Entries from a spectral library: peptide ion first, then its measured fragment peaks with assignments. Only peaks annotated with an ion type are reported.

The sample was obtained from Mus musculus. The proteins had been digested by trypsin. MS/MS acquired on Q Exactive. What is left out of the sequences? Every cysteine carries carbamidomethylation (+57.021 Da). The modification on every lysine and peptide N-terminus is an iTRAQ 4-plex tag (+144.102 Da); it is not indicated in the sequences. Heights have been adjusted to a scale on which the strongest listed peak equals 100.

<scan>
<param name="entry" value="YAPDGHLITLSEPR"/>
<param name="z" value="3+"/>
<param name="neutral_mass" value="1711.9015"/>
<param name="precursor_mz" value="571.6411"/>
<mz_array>110.071 136.076 145.108 158.092 167.093 175.119 187.144 195.088 215.139 254.161 255.145 272.171 280.177 284.124 308.172 310.212 328.223 341.145 384.184 393.188 401.213 407.167 449.730 488.246 506.273 520.251 547.792 553.309 556.799 591.289 601.331 648.311 667.858 684.367 702.378 757.375 785.370 797.452 815.462 898.457 928.546</mz_array>
<intensity_array>74.7 2.3 5.3 6.0 8.4 23.4 3.1 10.2 4.1 2.5 31.3 81.8 3.1 5.3 14.9 3.0 2.1 2.2 3.3 100.0 2.3 3.1 19.7 13.7 3.4 3.4 11.0 4.5 2.1 25.3 18.4 90.1 2.4 3.0 75.4 11.1 18.4 3.3 73.2 2.1 32.4</intensity_array>
<assignment>"imm H" "imm Y" "intact tag" "y1-NH3" "int GH-CO" "y1" "int IT-CO" "int GH" "int IT" "y2-H2O" "y2-NH3" "y2" "a1" "int APD" "b1" "int LIT-H2O" "int LIT" "int APDG" "y3-NH3" "b6++" "y3" "int PDGH" "b7++" "y4" "b8++" "int PDGHL" "b9-H2O++" "y10-NH3++" "b9++" "b4" "y5" "b5" "y12++" "y6-H2O" "y6" "a6" "b6" "y7-H2O" "y7" "b7" "y8"</assignment>
</scan>
Estimated probability: 0.99

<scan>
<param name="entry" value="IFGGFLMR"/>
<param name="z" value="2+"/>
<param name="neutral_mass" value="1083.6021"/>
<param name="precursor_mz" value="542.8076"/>
<mz_array>104.053 120.081 145.108 158.092 175.119 230.198 258.193 262.118 289.133 306.160 375.202 402.217 409.187 419.243 519.305 623.335 638.379 663.325 666.375 680.355 779.461 810.398 827.423</mz_array>
<intensity_array>3.9 33.3 41.6 8.6 36.4 10.4 16.8 8.9 10.6 3.6 7.7 5.6 5.7 3.4 10.6 5.5 11.6 3.0 16.2 27.7 4.8 5.1 100.0</intensity_array>
<assignment>"imm M" "imm F" "intact tag" "y1-NH3" "y1" "a1" "b1" "int FGG" "y2-NH3" "y2" "int GGFL" "y3-NH3" "int FGGF" "y3" "b4" "y5" "a5" "y6-NH3" "b5" "y6" "b6" "y7-NH3" "y7"</assignment>
</scan>
Estimated probability: 0.99